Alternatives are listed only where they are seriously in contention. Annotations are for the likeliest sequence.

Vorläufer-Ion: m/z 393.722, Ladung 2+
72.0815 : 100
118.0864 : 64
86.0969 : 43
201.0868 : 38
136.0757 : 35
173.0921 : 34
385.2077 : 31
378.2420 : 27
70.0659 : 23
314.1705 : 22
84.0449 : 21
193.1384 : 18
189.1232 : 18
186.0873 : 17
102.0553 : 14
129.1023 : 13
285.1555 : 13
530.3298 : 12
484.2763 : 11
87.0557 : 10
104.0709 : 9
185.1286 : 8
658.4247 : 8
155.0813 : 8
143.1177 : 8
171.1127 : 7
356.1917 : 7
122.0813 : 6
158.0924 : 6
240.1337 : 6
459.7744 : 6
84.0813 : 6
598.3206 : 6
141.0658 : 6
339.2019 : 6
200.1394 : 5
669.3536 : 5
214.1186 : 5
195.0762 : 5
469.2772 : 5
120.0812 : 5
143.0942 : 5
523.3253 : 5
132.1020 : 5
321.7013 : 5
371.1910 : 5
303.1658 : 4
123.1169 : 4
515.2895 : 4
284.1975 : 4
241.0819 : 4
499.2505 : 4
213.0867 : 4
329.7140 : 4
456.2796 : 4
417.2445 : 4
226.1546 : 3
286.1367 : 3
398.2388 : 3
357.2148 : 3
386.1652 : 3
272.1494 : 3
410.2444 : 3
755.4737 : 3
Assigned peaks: {"y1": 118.09, "y2": 189.12, "y3": 303.17, "b2": 201.09, "b3": 314.17, "b4": 385.21, "b5": 484.28, "b6": 598.32, "b7": 669.35, "y2-H2O": 171.11, "y3-H2O": 285.16, "y3-NH3": 286.14, "a2": 173.09, "a4": 357.21, "a5": 456.28, "internal NA-CO": 158.09, "internal IA": 185.13, "internal NA": 186.09, "internal VN": 214.12, "internal IAV": 284.20, "internal AVNA": 356.19, "internal IAVN": 398.24, "imm V": 72.08, "imm E-H2O": 84.04, "imm L/I": 86.10, "imm N": 87.06, "imm E": 102.06}
Suggested sequence: AEIAVNAV
Posterior probability: 0.99
Modified residues: none; Intensity explained: 64%; Cleavages seen: 6 of 7; Protein: T-complex protein 1 subunit epsilon (CCT5, P48643); Location: 186-193; Residues whose order the peaks leave open: A1-E2
Probably co-isolated: EEYPKLREL [z=3] - y1 132.10, y3 417.24, y4 530.33, y5 658.42, y6 755.47

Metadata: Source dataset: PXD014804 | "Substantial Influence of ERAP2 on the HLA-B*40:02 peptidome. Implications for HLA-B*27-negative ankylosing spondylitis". The analysed material came from Homo sapiens. The sample: strain: HMy2.C1R transfected with HLA-B*40:02; material: B lymphoblastoid cells; extract: HLA class I-bound peptides (W6/32 immunoaffinity, acid elution). Peptides analyzed as is, no protease digest. The spectra come from Q Exactive, and fragmentation was by HCD.